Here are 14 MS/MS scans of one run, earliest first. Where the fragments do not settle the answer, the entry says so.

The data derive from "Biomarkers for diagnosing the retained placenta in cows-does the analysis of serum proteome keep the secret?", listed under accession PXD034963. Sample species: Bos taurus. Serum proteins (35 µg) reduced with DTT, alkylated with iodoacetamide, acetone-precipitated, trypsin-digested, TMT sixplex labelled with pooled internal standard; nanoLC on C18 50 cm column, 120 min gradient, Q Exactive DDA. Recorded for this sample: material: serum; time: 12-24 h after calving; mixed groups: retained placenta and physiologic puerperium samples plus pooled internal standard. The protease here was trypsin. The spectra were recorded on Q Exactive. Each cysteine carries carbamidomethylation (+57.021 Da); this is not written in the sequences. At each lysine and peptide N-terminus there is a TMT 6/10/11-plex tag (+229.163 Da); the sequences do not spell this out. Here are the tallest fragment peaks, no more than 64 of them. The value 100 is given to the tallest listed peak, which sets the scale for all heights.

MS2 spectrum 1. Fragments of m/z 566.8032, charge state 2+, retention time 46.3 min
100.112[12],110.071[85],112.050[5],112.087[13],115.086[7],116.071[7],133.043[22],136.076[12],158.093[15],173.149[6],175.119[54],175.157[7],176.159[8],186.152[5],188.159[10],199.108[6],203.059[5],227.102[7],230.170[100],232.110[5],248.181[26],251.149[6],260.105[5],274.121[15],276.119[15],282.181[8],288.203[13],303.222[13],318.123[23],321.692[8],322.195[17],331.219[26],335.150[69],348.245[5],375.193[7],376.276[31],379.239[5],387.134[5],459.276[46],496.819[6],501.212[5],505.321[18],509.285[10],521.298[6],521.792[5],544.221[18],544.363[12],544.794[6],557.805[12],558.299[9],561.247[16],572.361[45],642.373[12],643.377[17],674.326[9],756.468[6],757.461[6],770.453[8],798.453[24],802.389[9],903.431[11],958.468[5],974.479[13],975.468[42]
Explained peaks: 175.119 = y1+ +R, 335.150 = y2+ +C, 561.247 = y4+ +PE, 674.326 = y5+ +L, 802.389 = y6+ +Q, 331.219 = b1+ +T, 459.276 = b2+ +Q, 572.361 = b3+ +L, 798.453 = b5+ +PE, 158.093 = y1-NH3+, 318.123 = y2-NH3+, 544.221 = y4-NH3+, 303.222 = a1+, 544.363 = a3+, 557.805 = precursor-H2O++, 387.134 = internal-PEC, 112.087 = immonium R-NH3, 133.043 = immonium C(cam), 230.170 = cleaved tag
Best match: TQLPECR - fairly high, 95%
PTMs: only the fixed ones
Theoretical neutral mass: 1131.5909 Da
Error: +0.8 ppm
Matched intensity: 50%
Neutral mass: 1131.592 Da
Termini: one end was not made by the enzyme

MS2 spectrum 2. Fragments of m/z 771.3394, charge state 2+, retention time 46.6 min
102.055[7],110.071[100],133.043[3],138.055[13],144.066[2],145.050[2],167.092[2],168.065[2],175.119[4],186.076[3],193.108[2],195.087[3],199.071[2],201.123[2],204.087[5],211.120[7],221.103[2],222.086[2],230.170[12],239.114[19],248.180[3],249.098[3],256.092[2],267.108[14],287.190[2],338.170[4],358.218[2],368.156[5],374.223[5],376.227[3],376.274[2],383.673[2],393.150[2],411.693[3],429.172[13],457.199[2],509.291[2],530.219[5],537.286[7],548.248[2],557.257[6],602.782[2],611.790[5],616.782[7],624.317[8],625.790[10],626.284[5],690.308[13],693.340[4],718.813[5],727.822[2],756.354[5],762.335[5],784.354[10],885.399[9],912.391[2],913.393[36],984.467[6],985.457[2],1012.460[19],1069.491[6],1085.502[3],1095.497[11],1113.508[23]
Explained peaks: 429.172 = y4+, 530.219 = y5+ +T, 287.190 = b1+ +G, 374.223 = b2+ +S, 537.286 = b3+ +Y, 624.317 = b4+ +S, 784.354 = b5+ +C, 913.393 = b6+ +E, 1012.460 = b7+ +V, 1113.508 = b8+ +T, 625.790 = b9++ +H, 690.308 = b10++ +E, 718.813 = b11++ +G, 1095.497 = b8-H2O+, 616.782 = b9-H2O++, 509.291 = a3+, 756.354 = a5+, 885.399 = a6+, 984.467 = a7+, 762.335 = precursor-H2O++, 201.123 = internal-VT, 211.120 = internal-TH-CO, 221.103 = internal-TH-H2O, 239.114 = internal-TH, 249.098 = internal-HE-H2O, 267.108 = internal-HE, 368.156 = internal-THE, 102.055 = immonium E, 110.071 = immonium H, 133.043 = immonium C(cam), 230.170 = cleaved tag
Best match: GSYSCEVTHEGS - high, 99%
PTMs: only the fixed ones
Theoretical neutral mass: 1540.6667 Da
Error: -1.6 ppm
Matched intensity: 78%
Neutral mass: 1540.664 Da
Termini: one end was not made by the enzyme

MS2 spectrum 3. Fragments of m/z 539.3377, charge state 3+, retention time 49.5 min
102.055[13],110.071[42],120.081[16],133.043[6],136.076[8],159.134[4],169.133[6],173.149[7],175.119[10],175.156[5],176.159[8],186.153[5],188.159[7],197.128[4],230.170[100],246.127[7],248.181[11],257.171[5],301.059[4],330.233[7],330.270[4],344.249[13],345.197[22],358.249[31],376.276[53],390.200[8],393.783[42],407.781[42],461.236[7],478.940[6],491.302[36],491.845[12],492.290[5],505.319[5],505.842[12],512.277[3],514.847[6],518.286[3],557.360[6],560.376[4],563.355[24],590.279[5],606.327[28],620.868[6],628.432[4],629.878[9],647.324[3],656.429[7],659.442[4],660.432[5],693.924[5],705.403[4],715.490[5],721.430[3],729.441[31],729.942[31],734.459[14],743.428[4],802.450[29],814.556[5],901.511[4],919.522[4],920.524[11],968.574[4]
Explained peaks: 376.276 = y1+ +K, 491.302 = y2+ +D, 606.327 = y3+ +N[Deamidated], 705.403 = y4+ +V, 802.450 = y5+ +P, 901.511 = y6+ +V, 715.490 = b2+ +QK, 358.249 = b2++, 814.556 = b3+ +V, 407.781 = b3++, 505.842 = b5++ +PV, 563.355 = b6++ +N[Deamidated], 620.868 = b7++ +D, 330.233 = a1+, 230.170 = cleaved tag
Best match: QKVPVN[Deamidated]DK - high, 99%
PTMs: deamidation on N6
Theoretical neutral mass: 1614.9913 Da
Error: -0.0 ppm
Matched intensity: 46%
Neutral mass: 1614.991 Da

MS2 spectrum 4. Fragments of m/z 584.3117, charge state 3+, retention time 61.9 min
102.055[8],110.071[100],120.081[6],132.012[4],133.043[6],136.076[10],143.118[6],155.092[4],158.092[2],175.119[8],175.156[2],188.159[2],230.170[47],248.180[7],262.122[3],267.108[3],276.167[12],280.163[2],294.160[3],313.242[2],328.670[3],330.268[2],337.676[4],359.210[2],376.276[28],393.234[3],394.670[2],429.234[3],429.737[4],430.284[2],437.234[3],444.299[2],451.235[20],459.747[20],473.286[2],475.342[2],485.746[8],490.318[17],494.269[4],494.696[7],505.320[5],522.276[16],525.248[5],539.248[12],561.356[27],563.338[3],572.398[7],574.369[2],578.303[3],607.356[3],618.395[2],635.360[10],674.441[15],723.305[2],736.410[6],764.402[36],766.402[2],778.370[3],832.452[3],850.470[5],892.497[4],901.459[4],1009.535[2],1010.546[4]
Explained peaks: 376.276 = y1+ +K, 490.318 = y2+ +N, 561.356 = y3+ +A, 674.441 = y4+ +L, 494.269 = y6++ +H[Oxidation]C, 393.234 = b1+ +Y, 522.276 = b2+ +E, 635.360 = b3+ +I, 764.402 = b4+ +E, 539.248 = b6++ +H[Oxidation]C, 736.410 = a4+, 578.303 = precursor-H2O+++, 102.055 = immonium E, 110.071 = immonium H, 133.043 = immonium C(cam), 136.076 = immonium Y, 230.170 = cleaved tag
Best match: YEIEH[Oxidation]CLANK - medium, 65%
Neutral mass: 1749.913 Da

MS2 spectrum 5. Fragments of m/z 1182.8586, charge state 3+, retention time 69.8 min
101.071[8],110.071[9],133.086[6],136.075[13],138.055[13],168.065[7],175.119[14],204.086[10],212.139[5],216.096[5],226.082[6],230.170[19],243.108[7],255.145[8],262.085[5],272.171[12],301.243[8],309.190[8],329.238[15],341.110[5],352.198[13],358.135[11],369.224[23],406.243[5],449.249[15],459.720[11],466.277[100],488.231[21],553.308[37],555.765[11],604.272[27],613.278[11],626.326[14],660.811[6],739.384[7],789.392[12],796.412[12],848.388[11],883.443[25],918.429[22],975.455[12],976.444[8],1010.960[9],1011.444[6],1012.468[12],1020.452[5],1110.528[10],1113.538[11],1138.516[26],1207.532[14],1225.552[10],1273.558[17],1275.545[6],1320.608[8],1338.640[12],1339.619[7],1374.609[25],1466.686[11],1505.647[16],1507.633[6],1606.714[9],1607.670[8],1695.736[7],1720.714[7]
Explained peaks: 175.119 = y1+ +R, 272.171 = y2+ +P, 369.224 = y3+ +P, 466.277 = y4+ +P, 553.308 = y5+ +S, 739.384 = y6+ +W, 796.412 = y7+ +G, 883.443 = y8+ +S, 1113.538 = y10+ +TE, 1273.558 = y11+ +C, 1374.609 = y12+ +T, 1505.647 = y13+ +M, 1606.714 = y14+ +T, 329.238 = b1+ +V, 626.326 = b3+ +HC, 789.392 = b4+ +Y, 918.429 = b5+ +E, 459.720 = b5++, 975.455 = b6+ +G, 488.231 = b6++, 1138.516 = b7+ +Y, 1225.552 = b8+ +S, 613.278 = b8++, 1338.640 = b9+ +L, 1466.686 = b10+ +Q, 848.388 = b12++ +ND, 255.145 = y2-NH3+, 352.198 = y3-NH3+, 449.249 = y4-NH3+, 1207.532 = b8-H2O+, 604.272 = b8-H2O++, 1320.608 = b9-H2O+, 660.811 = b9-H2O++, 1010.960 = b15-H2O++, 1011.444 = b15-NH3++, 301.243 = a1+, 1110.528 = a7+, 216.096 = internal-NT, 243.108 = internal-QN, 262.085 = internal-TC, 358.135 = internal-QND, 101.071 = immonium Q, 110.071 = immonium H, 136.075 = immonium Y, 230.170 = cleaved tag
Best match: VHCYEGYSLQNDQNTMTCTESGWSPPPR via the M+3 peak - low, 60%; VHCYEGYSLQNDQN[Deamidated]TMTCTESGWSPPPR via the M+2 peak - very low, 20%; VHCYEGYSLQNDQ[Deamidated]NTMTCTESGWSPPPR via the M+2 peak - very low, 15%
Either deamidation, or the instrument picked a heavier isotope.
Neutral mass: 3545.554 Da (M+3 peak)

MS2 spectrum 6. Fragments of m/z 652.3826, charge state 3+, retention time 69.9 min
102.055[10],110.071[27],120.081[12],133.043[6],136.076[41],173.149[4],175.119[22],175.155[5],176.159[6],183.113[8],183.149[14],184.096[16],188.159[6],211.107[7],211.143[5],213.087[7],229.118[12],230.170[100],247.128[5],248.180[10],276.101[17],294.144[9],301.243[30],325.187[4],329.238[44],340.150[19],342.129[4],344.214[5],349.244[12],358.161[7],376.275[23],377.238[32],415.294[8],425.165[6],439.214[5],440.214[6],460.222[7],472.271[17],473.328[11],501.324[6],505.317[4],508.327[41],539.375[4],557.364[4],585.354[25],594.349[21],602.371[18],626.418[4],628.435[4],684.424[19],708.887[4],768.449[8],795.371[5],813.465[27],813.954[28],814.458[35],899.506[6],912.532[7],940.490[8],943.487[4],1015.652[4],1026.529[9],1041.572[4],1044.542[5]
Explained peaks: 175.119 = y1+ +R, 415.294 = y5++, 1015.652 = y7+ +GE, 508.327 = y7++, 594.349 = y9++ +GN[Deamidated], 708.887 = y11++ +ND, 813.954 = y13++ +PI, 329.238 = b1+ +V, 539.375 = b3+ +PI, 768.449 = b5+ +ND, 940.490 = b7+ +GN[Deamidated], 628.435 = y3-NH3+, 301.243 = a1+, 325.187 = internal-PIN, 440.214 = internal-PIND, 102.055 = immonium E, 230.170 = cleaved tag, 814.458 = y13++ isotope
Best match: VPINDGN[Deamidated]GEAILKR - low, 55%
Neutral mass: 1954.126 Da

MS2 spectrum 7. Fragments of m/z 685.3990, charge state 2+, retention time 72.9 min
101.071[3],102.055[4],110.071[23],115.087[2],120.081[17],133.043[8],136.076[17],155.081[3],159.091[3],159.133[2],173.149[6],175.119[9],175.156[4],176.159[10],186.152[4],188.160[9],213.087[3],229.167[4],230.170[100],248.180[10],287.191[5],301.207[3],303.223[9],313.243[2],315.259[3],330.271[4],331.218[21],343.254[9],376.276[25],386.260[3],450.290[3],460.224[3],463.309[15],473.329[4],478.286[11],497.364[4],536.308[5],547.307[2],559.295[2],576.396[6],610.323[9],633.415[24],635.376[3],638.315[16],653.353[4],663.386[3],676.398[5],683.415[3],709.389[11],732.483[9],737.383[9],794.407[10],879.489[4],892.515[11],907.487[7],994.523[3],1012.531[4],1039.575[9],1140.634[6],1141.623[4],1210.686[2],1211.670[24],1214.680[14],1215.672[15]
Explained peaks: 376.276 = y1+ +K, 463.309 = y2+ +S, 576.396 = y3+ +L, 633.415 = y4+ +G, 732.483 = y5+ +V, 892.515 = y6+ +C, 1039.575 = y7+ +F, 331.218 = b1+ +T, 478.286 = b2+ +F, 638.315 = b3+ +C, 737.383 = b4+ +V, 794.407 = b5+ +G, 907.487 = b6+ +L, 994.523 = b7+ +S, 303.223 = a1+, 450.290 = a2+, 610.323 = a3+, 709.389 = a4+, 676.398 = precursor-H2O++, 120.081 = immonium F, 133.043 = immonium C(cam), 230.170 = cleaved tag
Best match: TFCVGLSK - high, 99%
PTMs: only the fixed ones
Theoretical neutral mass: 1368.7841 Da
Error: -0.5 ppm
Matched intensity: 57%
Neutral mass: 1368.783 Da
Termini: one end was not made by the enzyme

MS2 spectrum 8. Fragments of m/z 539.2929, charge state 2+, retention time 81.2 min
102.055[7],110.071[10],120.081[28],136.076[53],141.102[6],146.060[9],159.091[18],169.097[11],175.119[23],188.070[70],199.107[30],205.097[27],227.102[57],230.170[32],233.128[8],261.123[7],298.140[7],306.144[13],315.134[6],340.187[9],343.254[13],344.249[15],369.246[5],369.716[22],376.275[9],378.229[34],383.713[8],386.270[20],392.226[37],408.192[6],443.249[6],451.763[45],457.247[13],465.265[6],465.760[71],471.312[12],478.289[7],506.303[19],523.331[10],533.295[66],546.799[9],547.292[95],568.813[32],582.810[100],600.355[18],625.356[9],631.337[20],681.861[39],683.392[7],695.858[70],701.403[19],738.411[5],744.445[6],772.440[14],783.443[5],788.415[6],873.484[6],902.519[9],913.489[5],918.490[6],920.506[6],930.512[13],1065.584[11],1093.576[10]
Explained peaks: 205.097 = y1+ +W, 306.144 = y2+ +T, 343.254 = b1+ +L, 471.312 = b2+ +Q, 600.355 = b3+ +E, 701.403 = b4+ +T, 772.440 = b5+ +A, 873.484 = b6+ +T, 683.392 = b4-H2O+, 744.445 = a5+, 102.055 = immonium E, 159.091 = immonium W, 230.170 = cleaved tag
Best match: LQETATW - medium, 80%
Neutral mass: 1076.571 Da

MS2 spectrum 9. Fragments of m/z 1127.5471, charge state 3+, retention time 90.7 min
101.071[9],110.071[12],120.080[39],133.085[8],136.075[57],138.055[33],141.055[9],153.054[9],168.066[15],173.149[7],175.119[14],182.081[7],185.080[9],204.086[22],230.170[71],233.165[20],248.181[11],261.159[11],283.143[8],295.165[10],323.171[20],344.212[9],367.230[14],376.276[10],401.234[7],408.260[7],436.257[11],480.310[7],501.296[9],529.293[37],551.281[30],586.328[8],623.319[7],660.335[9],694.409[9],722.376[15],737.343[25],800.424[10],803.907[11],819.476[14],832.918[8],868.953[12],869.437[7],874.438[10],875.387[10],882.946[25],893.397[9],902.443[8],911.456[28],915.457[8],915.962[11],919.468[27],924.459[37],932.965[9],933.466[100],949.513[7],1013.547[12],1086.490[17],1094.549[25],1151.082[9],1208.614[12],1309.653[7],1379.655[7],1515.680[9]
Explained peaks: 182.081 = y1+ +Y, 295.165 = y2+ +L, 344.212 = b1+ +N, 401.234 = b2+ +G, 529.293 = b3+ +Q, 1086.490 = b8+, 722.376 = b9++ +K, 803.907 = b10++ +Y, 882.946 = b12++ +GT, 933.466 = b13++ +T, 1094.549 = b16++ +PPQ, 1151.082 = b17++ +L, 1208.614 = b18++ +D, 874.438 = b12-NH3++, 924.459 = b13-H2O++, 1379.655 = b22-H2O++, 501.296 = a3+, 233.165 = internal-FL-CO, 261.159 = internal-FL, 323.171 = internal-PPQ, 436.257 = internal-PPQL, 551.281 = internal-PPQLD, 915.457 = internal-PESEDK, 101.071 = immonium Q, 120.080 = immonium F, 136.075 = immonium Y, 230.170 = cleaved tag
Best match: NGQPESEDKYGTTPPQLDADSSYFLY - high, 99%
PTMs: only the fixed ones
Theoretical neutral mass: 3379.6138 Da
Error: +1.7 ppm
Matched intensity: 59%
Neutral mass: 3379.619 Da
Termini: one end was not made by the enzyme

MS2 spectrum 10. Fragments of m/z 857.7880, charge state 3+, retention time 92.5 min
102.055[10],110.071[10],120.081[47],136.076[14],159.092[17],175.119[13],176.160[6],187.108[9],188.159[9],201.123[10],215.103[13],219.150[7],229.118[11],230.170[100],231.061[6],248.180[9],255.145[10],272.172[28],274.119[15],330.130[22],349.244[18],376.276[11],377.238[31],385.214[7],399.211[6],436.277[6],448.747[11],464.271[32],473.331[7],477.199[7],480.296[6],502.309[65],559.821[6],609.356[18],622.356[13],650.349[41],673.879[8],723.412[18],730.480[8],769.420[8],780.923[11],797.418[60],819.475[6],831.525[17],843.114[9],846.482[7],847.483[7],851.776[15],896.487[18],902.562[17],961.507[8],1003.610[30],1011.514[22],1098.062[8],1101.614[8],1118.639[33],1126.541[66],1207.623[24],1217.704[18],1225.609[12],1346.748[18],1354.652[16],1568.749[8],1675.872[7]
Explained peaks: 175.119 = y1+ +R, 272.172 = y2+ +P, 730.480 = y4+ +TK, 831.525 = y5+ +T, 902.562 = y6+ +A, 1003.610 = y7+ +T, 502.309 = y7++, 1118.639 = y8+ +N[Deamidated], 559.821 = y8++, 1217.704 = y9+ +V, 609.356 = y9++, 1346.748 = y10+ +E, 673.879 = y10++, 723.412 = y11++ +V, 780.923 = y12++ +D, 1675.872 = y13+ +D, 961.507 = y15++ +FV, 1098.062 = y17++ +SW, 377.238 = b1+ +F, 464.271 = b2+ +S, 650.349 = b3+ +W, 797.418 = b4+ +F, 896.487 = b5+ +V, 1011.514 = b6+ +D, 1126.541 = b7+ +D, 1225.609 = b8+ +V, 1354.652 = b9+ +E, 1568.749 = b11+ +VN[Deamidated], 255.145 = y2-NH3+, 1101.614 = y8-NH3+, 349.244 = a1+, 436.277 = a2+, 622.356 = a3+, 769.420 = a4+, 187.108 = internal-VD-CO, 201.123 = internal-VE-CO, 215.103 = internal-VD, 229.118 = internal-VE, 231.061 = internal-DD, 274.119 = internal-SW, 330.130 = internal-VDD, 477.199 = internal-FVDD, 102.055 = immonium E, 120.081 = immonium F, 159.092 = immonium W, 230.170 = cleaved tag
Best match: FSWFVDDVEVN[Deamidated]TATTKPR - high, 99%
PTMs: deamidation on N11
Theoretical neutral mass: 2570.3422 Da
Error: -0.0 ppm
Matched intensity: 85%
Neutral mass: 2570.342 Da

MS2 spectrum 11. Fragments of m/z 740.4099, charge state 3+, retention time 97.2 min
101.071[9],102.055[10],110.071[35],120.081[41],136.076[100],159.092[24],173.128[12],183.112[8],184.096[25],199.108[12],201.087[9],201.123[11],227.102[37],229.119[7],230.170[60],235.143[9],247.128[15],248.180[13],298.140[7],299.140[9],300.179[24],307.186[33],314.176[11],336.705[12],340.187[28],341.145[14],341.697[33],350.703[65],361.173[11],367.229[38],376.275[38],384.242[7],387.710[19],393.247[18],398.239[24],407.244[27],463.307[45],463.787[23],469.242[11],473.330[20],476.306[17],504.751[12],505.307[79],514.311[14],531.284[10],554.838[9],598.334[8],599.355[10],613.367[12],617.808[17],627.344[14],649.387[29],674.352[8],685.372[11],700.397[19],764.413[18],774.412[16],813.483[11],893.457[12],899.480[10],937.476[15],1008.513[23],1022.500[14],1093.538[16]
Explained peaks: 376.275 = y1+ +K, 463.307 = y2+ +S, 649.387 = y3+ +W, 764.413 = y4+ +D, 893.457 = y5+ +E, 1022.500 = y6+ +E, 1093.538 = y7+ +A, 476.306 = b2+ +FV, 613.367 = b3+ +H, 307.186 = b3++, 700.397 = b4+ +S, 350.703 = b4++, 813.483 = b5+ +I, 407.244 = b5++, 463.787 = b6++ +L, 514.311 = b7++ +T, 341.697 = b4-H2O++, 398.239 = b5-H2O++, 505.307 = b7-H2O++, 554.838 = b8-H2O++, 173.128 = internal-SI-CO, 183.112 = internal-SI-H2O, 201.087 = internal-AE, 201.123 = internal-SI, 102.055 = immonium E, 110.071 = immonium H, 120.081 = immonium F, 159.092 = immonium W, 230.170 = cleaved tag
Best match: FVHSILTVAEEDWSK - high, 99%
PTMs: only the fixed ones
Theoretical neutral mass: 2218.2040 Da
Error: +1.8 ppm
Matched intensity: 55%
Neutral mass: 2218.208 Da
Termini: one end was not made by the enzyme

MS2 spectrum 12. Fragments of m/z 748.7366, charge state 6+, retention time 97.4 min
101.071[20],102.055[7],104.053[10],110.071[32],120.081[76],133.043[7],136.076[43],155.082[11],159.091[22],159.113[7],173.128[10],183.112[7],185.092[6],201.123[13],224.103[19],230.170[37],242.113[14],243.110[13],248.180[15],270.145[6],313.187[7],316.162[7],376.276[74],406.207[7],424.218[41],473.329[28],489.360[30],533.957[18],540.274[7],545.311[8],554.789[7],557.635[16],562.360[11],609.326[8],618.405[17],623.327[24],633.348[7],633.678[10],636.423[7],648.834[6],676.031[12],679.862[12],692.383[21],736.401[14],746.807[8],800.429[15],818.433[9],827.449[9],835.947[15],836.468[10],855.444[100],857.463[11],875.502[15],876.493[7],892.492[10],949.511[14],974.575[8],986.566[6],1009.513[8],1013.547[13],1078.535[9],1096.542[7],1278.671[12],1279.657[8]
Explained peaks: 376.276 = y1+ +K, 489.360 = y2+ +L, 618.405 = y3+ +E, 875.502 = y5+ +QE, 974.575 = y6+ +V, 554.789 = b7++, 623.327 = b8++ +H, 679.862 = b9++ +L, 736.401 = b10++ +L, 800.429 = b11++ +Q, 533.957 = b11+++, 835.947 = b12++ +A, 557.635 = b12+++, 892.492 = b13++ +L, 949.511 = b14++ +N, 633.348 = b14+++, 1013.547 = b15++ +Q, 676.031 = b15+++, 827.449 = b12-NH3++, 173.128 = internal-LS-CO, 183.112 = internal-LS-H2O, 185.092 = internal-PS, 201.123 = internal-LS, 243.110 = internal-NQ, 313.187 = internal-LQA, 540.274 = internal-PSNQL, 101.071 = immonium Q, 102.055 = immonium E, 104.053 = immonium M, 110.071 = immonium H, 120.081 = immonium F, 230.170 = cleaved tag, 633.678 = b14+++ isotope
Best match: EIHHSFQHLLQALNQPSNQLQLSVGNAMFVQEELK via the M+1 peak - medium, 80%
Neutral mass: 4486.376 Da (M+1 peak)

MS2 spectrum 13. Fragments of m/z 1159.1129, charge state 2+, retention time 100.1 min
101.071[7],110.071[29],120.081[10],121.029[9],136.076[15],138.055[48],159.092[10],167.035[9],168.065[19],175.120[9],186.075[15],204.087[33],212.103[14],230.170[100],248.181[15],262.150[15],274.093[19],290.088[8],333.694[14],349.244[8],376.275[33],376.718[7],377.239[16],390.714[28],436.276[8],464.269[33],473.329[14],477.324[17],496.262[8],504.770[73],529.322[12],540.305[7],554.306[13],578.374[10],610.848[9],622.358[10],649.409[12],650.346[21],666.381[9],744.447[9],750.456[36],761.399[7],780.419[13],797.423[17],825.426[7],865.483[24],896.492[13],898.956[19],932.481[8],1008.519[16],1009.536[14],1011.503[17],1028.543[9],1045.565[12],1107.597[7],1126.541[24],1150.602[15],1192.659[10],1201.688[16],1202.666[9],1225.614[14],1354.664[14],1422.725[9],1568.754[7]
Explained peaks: 376.275 = y1+ +K, 477.324 = y2+ +T, 578.374 = y3+ +T, 649.409 = y4+ +A, 750.456 = y5+ +T, 377.239 = b1+ +F, 464.269 = b2+ +S, 650.346 = b3+ +W, 797.423 = b4+ +F, 896.492 = b5+ +V, 1011.503 = b6+ +D, 1126.541 = b7+ +D, 1225.614 = b8+ +V, 1354.664 = b9+ +E, 825.426 = y13-H2O++, 349.244 = a1+, 436.276 = a2+, 622.358 = a3+, 1150.602 = precursor-NH3++, 120.081 = immonium F, 159.092 = immonium W, 230.170 = cleaved tag
Best match: FSWFVDDVEVNTATTK - high, 99%
PTMs: only the fixed ones
Theoretical neutral mass: 2316.2044 Da
Error: +3.0 ppm
Matched intensity: 41%
Neutral mass: 2316.211 Da

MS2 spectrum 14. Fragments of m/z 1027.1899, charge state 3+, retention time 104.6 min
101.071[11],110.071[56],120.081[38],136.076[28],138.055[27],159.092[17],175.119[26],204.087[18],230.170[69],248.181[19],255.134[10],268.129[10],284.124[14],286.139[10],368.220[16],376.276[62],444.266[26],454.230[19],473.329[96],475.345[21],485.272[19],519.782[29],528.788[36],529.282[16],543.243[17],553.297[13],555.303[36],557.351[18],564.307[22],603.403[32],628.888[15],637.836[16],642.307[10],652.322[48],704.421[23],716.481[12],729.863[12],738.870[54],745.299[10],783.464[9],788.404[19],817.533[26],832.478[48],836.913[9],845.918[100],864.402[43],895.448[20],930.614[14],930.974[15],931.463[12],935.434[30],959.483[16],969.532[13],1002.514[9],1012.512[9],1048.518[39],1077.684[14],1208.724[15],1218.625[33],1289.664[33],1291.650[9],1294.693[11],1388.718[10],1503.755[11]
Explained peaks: 175.119 = y1+ +R, 652.322 = y5+, 864.402 = y7+ +PD, 935.434 = y8+ +A, 1048.518 = y9+ +I, 1218.625 = y11+ +GI, 1289.664 = y12+ +A, 1388.718 = y13+ +V, 1503.755 = y14+ +D, 444.266 = b2+ +VD, 557.351 = b3+ +I, 704.421 = b4+ +F, 832.478 = b5+ +Q, 969.532 = b6+ +H, 485.272 = b6++, 528.788 = b7++ +S, 564.307 = b8++ +A, 637.836 = b9++ +F, 738.870 = b11++ +SD, 788.404 = b12++ +V, 845.918 = b13++ +D, 895.448 = b14++ +V, 930.974 = b15++ +A, 959.483 = b16++ +G, 519.782 = b7-H2O++, 555.303 = b8-H2O++, 729.863 = b11-H2O++, 836.913 = b13-H2O++, 284.124 = internal-APD, 286.139 = internal-DVA, 101.071 = immonium Q, 110.071 = immonium H, 120.081 = immonium F, 230.170 = cleaved tag
Best match: VDIFQHSAFSDVDVAGIIAPDAFVCR via the M+1 peak - high, 99%
PTMs: only the fixed ones
Theoretical neutral mass: 3077.5483 Da
Matched intensity: 63%
Neutral mass: 3078.548 Da (M+1 peak)